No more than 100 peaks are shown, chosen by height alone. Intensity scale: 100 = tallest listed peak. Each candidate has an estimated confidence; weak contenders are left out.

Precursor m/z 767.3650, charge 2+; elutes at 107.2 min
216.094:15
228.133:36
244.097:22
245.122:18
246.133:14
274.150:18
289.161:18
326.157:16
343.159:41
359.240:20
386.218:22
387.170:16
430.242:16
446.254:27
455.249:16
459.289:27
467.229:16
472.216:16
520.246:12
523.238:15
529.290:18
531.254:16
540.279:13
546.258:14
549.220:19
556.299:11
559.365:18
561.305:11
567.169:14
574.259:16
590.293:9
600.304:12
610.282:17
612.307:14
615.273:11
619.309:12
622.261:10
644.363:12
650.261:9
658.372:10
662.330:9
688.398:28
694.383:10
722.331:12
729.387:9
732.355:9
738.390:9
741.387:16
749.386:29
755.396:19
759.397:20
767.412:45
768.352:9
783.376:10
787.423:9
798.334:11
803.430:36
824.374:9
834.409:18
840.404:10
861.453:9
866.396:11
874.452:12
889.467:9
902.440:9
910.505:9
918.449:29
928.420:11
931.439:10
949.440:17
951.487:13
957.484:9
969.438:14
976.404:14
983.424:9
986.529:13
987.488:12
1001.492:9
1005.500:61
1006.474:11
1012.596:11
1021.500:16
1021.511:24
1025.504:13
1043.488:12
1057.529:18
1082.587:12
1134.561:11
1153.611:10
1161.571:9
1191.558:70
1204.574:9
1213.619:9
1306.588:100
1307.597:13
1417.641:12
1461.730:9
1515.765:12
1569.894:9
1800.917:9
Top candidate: VQDWSDDELSAIR
Posterior probability: 0.99
Modified residues: none; Formula: C65H100N18O25; Calculated mass: 1532.7107 Da; Error: +3.1 ppm
Ion assignments:
m/z 359.240: y3
m/z 559.365: y5
m/z 688.398: y6
m/z 803.430: y7
m/z 918.449: y8
m/z 1005.500: y9
m/z 1191.558: y10
m/z 1306.588: y11
m/z 228.133: b2
m/z 343.159: b3
m/z 987.488: y9-H2O
m/z 1417.641: y12-NH3
m/z 1307.597: y11 M+1

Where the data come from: Digest: trypsin. The mass spectrometer used for acquisition was TripleTOF 5600.